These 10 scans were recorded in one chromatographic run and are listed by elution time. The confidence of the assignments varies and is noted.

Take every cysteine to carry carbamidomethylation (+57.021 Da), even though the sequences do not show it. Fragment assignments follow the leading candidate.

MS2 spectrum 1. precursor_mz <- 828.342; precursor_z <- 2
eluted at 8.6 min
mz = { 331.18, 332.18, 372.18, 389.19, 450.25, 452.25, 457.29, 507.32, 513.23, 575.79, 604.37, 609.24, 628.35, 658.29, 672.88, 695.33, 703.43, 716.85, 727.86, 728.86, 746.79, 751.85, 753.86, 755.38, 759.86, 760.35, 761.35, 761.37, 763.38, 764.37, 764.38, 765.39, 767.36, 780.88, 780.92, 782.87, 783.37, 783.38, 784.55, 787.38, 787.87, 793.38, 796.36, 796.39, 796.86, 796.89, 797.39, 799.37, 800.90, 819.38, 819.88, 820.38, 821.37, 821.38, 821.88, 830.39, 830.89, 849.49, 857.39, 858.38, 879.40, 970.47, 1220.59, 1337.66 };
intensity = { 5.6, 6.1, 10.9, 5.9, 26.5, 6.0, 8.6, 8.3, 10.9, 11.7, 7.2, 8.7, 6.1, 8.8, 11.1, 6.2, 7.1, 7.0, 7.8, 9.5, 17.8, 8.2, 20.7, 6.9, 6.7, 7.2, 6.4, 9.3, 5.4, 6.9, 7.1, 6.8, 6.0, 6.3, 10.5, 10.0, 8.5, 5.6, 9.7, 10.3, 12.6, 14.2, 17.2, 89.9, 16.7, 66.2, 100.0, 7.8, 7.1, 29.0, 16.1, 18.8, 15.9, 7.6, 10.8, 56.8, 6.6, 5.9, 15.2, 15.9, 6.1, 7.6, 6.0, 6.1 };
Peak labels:
* 819.38 = prec-H2O²⁺
* 450.25 = y4
* 857.39 = y7
* 372.18 = b3
* 658.29 = a6
* 799.37 = b7
* 970.47 = y8
* 759.86 = y13²⁺
Putative IDs:
1. HSM(ox)QGEIYEDAM(ox)GR	strong
Bonds covered: 5 of 13

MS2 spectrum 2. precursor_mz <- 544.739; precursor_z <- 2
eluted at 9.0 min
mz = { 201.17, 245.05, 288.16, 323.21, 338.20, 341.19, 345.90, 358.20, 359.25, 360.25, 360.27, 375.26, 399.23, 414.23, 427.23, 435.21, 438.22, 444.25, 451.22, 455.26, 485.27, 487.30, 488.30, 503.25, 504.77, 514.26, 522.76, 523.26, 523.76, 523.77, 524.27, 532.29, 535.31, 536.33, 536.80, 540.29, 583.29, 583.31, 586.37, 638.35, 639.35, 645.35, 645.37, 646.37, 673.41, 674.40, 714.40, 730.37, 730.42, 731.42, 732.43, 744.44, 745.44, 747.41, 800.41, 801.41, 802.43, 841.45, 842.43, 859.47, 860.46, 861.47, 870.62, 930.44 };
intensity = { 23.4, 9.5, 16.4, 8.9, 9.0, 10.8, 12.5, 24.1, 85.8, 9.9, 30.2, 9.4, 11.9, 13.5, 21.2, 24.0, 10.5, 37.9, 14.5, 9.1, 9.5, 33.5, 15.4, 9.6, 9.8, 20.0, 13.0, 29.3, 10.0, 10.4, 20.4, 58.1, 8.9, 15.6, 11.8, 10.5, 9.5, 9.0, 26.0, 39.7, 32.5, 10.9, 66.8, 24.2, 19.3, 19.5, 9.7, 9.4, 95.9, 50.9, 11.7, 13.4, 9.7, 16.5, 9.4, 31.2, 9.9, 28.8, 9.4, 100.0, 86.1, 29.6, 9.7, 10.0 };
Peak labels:
* 730.42 = b6
* 860.46 = y7
* 359.25 = y3
* 731.42 = b6 iso1
* 487.30 = y4
* 861.47 = y7 iso1
* 201.17 = a2
* 341.19 = y3-H2O
Putative IDs:
1. NNMNQQDPK	moderate

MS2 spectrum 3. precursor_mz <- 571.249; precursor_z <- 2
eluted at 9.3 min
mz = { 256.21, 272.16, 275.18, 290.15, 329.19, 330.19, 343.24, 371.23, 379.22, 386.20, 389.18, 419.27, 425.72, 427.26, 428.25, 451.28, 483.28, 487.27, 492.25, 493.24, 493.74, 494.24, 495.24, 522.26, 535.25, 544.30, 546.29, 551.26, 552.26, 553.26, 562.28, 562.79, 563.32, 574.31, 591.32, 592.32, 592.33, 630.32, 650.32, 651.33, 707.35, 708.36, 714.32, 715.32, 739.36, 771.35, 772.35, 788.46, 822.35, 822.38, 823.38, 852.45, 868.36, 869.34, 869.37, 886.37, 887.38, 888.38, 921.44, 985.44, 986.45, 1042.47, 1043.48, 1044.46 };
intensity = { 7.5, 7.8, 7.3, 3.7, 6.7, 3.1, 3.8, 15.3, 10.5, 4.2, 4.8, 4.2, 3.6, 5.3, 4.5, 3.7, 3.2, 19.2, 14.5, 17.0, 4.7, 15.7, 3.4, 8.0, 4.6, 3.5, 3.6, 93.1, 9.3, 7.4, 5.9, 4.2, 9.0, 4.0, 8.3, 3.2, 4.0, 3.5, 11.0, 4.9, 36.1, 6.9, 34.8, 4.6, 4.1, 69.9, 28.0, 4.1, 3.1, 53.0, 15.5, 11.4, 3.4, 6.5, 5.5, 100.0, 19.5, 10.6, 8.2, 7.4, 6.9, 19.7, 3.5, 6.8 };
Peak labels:
* 886.37 = y8
* 551.26 = y5
* 771.35 = y7
* 714.32 = y6
* 772.35 = y7 iso1
* 1042.47 = y10
* 887.38 = y8 iso1
* 493.24 = y9²⁺
* 494.24 = y4
* 371.23 = b4
* 379.22 = y3
* 552.26 = y5 iso1
* 591.32 = b6
* 256.21 = b3
* 985.44 = y9
* 869.34 = y8-NH3
* 562.28 = prec-H2O²⁺
* 715.32 = y6 iso1
* 428.25 = b5
* 386.20 = y7²⁺
* 343.24 = a4
* 1043.48 = y10 iso1
* 630.32 = b7-H2O
* 495.24 = y4 iso1
* 868.36 = y8-H2O
* 592.32 = b6 iso1
Putative IDs:
1. VGVDGYGDM(ox)GR	very strong
Bonds covered: 8 of 10

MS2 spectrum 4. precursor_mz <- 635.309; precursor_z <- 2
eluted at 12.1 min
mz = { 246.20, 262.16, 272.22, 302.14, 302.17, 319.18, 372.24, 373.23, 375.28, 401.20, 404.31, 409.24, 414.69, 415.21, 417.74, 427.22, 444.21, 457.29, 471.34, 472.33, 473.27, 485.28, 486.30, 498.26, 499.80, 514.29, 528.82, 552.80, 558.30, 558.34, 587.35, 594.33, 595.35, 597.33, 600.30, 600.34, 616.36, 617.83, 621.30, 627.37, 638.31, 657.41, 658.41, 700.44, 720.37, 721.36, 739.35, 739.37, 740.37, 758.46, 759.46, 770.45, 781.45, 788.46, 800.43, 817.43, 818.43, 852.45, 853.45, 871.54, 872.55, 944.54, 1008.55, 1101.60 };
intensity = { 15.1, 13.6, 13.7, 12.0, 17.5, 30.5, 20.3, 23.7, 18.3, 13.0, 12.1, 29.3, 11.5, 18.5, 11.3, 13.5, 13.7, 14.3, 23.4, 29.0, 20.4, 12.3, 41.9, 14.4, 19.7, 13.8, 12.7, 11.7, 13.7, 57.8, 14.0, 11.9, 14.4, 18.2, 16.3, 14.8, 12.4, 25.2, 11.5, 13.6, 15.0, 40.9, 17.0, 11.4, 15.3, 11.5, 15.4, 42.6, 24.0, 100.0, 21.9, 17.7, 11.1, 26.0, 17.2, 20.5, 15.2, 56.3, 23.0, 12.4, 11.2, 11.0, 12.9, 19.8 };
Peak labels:
* 852.45 = y7
* 739.37 = y6
* 319.18 = b3
* 409.24 = y3
* 740.37 = y6 iso1
* 853.45 = y7 iso1
* 302.17 = b3-NH3
* 638.31 = y5
* 514.29 = b5-NH3
* 262.16 = b2
* 401.20 = b4-NH3
* 1008.55 = y9
* 621.30 = y5-NH3
Putative IDs:
1. FNGVLTQTDM(ox)K	strong
Bonds covered: 6 of 10

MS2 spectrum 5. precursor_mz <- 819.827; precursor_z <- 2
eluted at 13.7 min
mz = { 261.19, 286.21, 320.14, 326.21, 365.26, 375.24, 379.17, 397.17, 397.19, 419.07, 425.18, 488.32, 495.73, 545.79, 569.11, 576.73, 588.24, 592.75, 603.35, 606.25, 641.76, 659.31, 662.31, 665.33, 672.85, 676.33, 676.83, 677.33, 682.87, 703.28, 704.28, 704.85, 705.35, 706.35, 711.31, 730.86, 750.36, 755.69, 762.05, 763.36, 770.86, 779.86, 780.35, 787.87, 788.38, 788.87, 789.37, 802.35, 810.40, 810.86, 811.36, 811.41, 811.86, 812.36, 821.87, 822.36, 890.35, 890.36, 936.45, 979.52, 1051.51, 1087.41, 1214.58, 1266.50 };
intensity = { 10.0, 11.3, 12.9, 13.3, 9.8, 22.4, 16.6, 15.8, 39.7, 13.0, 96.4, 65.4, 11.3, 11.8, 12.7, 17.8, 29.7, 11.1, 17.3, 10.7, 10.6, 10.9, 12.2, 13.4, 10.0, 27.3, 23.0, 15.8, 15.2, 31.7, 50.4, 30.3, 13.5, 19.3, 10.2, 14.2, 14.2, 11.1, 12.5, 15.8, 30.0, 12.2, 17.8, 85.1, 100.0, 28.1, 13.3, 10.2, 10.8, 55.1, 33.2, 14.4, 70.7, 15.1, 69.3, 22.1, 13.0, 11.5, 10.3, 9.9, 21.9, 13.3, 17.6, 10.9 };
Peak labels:
* 425.18 = b4
* 488.32 = y5
* 810.86 = prec-H2O²⁺
* 397.19 = a4
* 703.28 = b6
* 704.85 = y12²⁺
* 588.24 = b5
* 676.33 = y11²⁺
* 375.24 = y4
* 1051.51 = y9
* 1214.58 = y10
* 603.35 = y6
* 750.36 = y7
* 936.45 = y8
* 261.19 = y3
Putative IDs:
1. DDGHYDWM(ox)DLNGGK	very strong
Bonds covered: 10 of 13

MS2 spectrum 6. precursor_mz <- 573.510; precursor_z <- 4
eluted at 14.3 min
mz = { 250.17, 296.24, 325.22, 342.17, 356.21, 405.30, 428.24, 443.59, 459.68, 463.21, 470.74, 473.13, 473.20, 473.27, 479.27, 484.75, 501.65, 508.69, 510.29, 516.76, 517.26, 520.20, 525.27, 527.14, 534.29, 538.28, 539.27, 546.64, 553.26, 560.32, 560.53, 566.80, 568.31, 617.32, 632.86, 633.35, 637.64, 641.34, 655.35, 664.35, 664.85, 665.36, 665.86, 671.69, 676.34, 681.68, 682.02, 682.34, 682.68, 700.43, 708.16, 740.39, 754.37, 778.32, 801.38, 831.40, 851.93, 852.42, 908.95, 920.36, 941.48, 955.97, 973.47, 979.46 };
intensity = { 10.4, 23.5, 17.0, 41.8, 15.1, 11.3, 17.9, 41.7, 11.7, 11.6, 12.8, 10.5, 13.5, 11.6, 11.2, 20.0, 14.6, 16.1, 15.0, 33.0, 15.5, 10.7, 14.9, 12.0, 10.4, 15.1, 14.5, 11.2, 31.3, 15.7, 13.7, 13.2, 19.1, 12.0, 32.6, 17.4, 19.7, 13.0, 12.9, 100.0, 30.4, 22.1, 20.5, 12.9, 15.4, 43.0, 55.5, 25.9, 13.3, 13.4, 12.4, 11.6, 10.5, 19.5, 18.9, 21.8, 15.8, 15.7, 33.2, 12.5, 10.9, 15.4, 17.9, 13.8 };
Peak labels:
* 664.35 = y11²⁺
* 682.02 = y17³⁺
* 443.59 = y11³⁺
* 908.95 = y15²⁺
* 516.76 = y8²⁺
* 801.38 = b7
* 973.47 = y16²⁺
* 617.32 = y5
Putative IDs:
1. TFPEDPNYPVVHDYTM(ox)GHR	strong
Bonds covered: 7 of 18

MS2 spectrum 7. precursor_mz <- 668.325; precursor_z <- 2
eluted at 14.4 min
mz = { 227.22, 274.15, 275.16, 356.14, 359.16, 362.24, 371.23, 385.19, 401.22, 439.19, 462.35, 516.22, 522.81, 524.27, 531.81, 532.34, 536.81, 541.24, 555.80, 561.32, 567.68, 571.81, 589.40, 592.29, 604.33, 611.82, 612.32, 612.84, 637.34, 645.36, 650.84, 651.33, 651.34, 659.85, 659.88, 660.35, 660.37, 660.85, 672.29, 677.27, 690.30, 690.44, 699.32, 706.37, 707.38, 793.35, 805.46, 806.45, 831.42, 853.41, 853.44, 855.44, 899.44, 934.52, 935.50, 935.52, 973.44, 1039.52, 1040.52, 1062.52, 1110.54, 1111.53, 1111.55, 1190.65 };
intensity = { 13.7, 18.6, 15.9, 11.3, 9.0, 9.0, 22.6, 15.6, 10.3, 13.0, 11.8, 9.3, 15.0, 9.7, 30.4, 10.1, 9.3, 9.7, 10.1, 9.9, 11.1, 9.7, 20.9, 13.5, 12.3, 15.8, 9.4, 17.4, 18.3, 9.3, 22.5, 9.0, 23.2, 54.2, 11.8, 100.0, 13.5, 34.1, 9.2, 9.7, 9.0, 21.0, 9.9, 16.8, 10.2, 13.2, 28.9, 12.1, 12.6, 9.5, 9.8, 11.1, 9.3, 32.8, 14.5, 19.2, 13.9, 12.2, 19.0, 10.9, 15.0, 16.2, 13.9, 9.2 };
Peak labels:
* 934.52 = y8
* 531.81 = y9²⁺
* 805.46 = y7
* 690.44 = y6
* 589.40 = y5
* 274.15 = b2
* 385.19 = b3-NH3
* 935.50 = y8 iso1
* 806.45 = y7 iso1
* 1062.52 = y9
Putative IDs:
1. WSQEDTELLSK	very strong
Bonds covered: 5 of 10

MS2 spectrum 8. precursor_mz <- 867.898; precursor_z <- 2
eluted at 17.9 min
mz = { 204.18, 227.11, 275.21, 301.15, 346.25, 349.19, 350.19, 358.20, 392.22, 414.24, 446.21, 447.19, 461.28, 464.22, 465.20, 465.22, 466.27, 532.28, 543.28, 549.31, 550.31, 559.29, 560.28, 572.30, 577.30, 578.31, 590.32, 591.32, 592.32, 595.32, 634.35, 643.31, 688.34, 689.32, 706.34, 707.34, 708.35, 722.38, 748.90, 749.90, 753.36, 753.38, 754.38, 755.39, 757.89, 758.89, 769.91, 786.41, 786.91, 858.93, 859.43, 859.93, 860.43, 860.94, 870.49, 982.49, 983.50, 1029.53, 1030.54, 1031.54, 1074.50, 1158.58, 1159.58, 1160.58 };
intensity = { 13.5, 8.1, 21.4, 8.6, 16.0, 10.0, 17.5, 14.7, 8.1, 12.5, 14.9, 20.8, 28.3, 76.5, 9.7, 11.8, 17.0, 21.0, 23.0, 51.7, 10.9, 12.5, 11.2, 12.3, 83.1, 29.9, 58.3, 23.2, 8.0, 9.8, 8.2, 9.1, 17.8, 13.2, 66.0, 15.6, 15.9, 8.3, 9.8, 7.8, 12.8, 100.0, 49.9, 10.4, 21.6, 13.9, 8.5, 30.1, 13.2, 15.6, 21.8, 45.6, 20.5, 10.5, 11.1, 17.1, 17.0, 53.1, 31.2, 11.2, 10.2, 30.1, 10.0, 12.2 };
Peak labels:
* 753.38 = y7
* 577.30 = b5
* 464.22 = b4
* 706.34 = b6
* 590.32 = y6
* 1029.53 = y9
* 549.31 = a5
* 754.38 = y7 iso1
* 1030.54 = y9 iso1
* 786.41 = y14²⁺
* 1158.58 = y10
* 578.31 = b5 iso1
* 461.28 = y5
* 591.32 = y6 iso1
* 757.89 = y13²⁺
* 275.21 = y3
* 447.19 = b4-NH3
* 688.34 = b6-H2O
* 982.49 = b8
* 346.25 = y4
* 707.34 = b6 iso1
* 858.93 = prec-H2O²⁺
* 446.21 = b4-H2O
* 204.18 = y2
* 559.29 = b5-H2O
* 572.30 = y6-H2O
* 349.19 = b3
* 1159.58 = y10 iso1
* 465.20 = b4 iso1
Putative IDs:
1. YGQDLEYLYEDAAGK	very strong
Bonds covered: 12 of 14

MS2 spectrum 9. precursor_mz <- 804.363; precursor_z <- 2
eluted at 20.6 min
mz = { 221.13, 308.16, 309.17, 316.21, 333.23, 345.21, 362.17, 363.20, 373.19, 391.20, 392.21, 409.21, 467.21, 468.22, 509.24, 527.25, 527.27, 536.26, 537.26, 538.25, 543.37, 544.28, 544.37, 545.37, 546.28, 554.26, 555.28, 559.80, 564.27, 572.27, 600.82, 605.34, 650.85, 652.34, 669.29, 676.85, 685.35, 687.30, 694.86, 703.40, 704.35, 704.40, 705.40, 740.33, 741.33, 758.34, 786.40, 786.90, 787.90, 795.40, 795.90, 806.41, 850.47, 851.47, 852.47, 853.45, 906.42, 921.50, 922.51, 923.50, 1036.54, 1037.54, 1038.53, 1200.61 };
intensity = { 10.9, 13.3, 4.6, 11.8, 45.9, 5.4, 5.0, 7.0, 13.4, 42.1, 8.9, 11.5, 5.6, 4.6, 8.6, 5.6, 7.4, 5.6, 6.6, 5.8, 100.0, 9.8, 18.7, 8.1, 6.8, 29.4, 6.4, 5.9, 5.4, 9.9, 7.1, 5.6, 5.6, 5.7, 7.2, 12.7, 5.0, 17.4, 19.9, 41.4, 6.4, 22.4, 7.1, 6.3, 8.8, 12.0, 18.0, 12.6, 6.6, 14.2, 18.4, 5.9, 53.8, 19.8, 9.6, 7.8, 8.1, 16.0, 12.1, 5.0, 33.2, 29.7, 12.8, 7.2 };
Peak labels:
* 850.47 = b7
* 391.20 = y3-H2O
* 703.40 = b6
* 1036.54 = b9
* 554.26 = y4-H2O
* 851.47 = b7 iso1
* 795.40 = prec-H2O²⁺
* 758.34 = y6
* 409.21 = y3
* 572.27 = y4
* 392.21 = y3-H2O iso1
* 741.33 = y6-NH3
* 704.35 = b6 iso1
* 740.33 = y6-H2O
* 685.35 = b6-H2O
Putative IDs:
1. GNLRDFM(ox)DAYYAR	moderate
2. GNLRDFM(ox)ADYYAR	very weak

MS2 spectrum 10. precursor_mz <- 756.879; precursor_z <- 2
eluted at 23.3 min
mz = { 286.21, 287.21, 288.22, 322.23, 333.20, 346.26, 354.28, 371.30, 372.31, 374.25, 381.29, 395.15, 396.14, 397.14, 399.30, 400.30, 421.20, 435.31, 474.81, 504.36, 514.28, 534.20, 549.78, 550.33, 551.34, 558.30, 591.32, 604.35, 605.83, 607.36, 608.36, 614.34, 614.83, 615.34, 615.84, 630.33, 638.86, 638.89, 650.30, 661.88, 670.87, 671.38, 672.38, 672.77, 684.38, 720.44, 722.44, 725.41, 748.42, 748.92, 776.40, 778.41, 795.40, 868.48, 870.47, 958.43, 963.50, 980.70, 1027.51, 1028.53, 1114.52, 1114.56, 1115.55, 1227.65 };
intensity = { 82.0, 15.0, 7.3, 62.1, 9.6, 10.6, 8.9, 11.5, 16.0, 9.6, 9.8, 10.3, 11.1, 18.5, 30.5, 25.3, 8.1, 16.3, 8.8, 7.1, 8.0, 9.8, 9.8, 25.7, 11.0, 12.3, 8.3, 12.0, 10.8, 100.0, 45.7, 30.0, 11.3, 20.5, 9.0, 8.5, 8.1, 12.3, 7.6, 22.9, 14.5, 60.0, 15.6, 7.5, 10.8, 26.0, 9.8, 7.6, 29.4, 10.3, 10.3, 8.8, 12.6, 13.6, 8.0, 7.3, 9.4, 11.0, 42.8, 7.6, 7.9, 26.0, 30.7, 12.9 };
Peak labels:
* 607.36 = y5
* 286.21 = b3
* 322.23 = y2
* 608.36 = y5 iso1
* 1027.51 = y8
* 399.30 = b4
* 614.34 = y10²⁺
* 720.44 = y6
* 1114.56 = y9
* 550.33 = y4
* 435.31 = y3
* 670.87 = y11²⁺
* 1227.65 = y10
* 371.30 = a4
* 551.34 = y4 iso1
* 381.29 = b4-H2O
* 963.50 = b9
* 514.28 = y8²⁺
* 1028.53 = y8 iso1
Putative IDs:
1. TALLSCM(ox)LGDLFR	very strong
Bonds covered: 9 of 12

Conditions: In terms of species, the sample is from Saccharomyces cerevisiae. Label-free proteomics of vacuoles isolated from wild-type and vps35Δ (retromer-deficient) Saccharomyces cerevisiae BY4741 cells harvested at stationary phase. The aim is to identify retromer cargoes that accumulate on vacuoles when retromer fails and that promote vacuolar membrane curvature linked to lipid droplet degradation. Protein digestion was performed with trypsin. Fragment m/z values are accurate only to about 0.5.